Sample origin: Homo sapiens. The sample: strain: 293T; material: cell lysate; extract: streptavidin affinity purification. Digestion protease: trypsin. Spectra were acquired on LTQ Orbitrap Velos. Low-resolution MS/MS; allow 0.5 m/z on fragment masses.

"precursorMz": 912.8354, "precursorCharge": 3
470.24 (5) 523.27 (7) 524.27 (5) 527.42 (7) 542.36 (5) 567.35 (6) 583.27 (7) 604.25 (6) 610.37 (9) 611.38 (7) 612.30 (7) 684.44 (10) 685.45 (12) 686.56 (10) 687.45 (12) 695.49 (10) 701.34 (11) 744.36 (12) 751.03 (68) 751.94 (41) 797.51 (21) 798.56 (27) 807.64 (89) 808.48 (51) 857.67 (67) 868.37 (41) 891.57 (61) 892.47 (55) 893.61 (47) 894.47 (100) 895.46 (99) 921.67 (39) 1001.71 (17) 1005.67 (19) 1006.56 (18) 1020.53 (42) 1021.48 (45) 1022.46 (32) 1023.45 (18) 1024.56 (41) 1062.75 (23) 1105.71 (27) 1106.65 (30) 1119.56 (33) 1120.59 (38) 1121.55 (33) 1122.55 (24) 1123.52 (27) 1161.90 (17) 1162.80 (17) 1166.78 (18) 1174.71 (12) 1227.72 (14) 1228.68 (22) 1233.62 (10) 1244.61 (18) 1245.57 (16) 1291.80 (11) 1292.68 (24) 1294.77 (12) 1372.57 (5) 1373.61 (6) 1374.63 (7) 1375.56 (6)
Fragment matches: y4 (527.42), y9 (1024.56), y10 +V (1123.52), b5 (604.25), b11 (1372.57), b12²⁺ +Q (751.03), b13²⁺ +L (807.64), b15²⁺ +VE (921.67), b17²⁺ +PA (1005.67), b19²⁺ +LS (1105.71), b22²⁺ +MLQ (1291.80), b6-H2O (685.45), y7 or b13-H2O²⁺ (798.56), b21²⁺ or b10-NH3 (1227.72), b10 or y21²⁺ (1244.61)
Best candidate: TFEIIVHQYIQQLVEPALSMLQK(+8)
Est. probability: 99%
Not ruled out: none close
Modifications: a heavy SILAC label on K23 | Elemental formula: C120[13C]6H202N28[15N]2O35S | Explained intensity: 25% | Bond coverage: 9 of 22 | Protein match: Interferon-induced GTP-binding protein Mx2 (MX2, P20592) | Location: 500-522 | Organism: Homo sapiens | Neutral mass: 2735.484 Da | Residues whose order the peaks leave open: T1-I5, V6-Q11, P16-A17, L18-S19, M20-Q22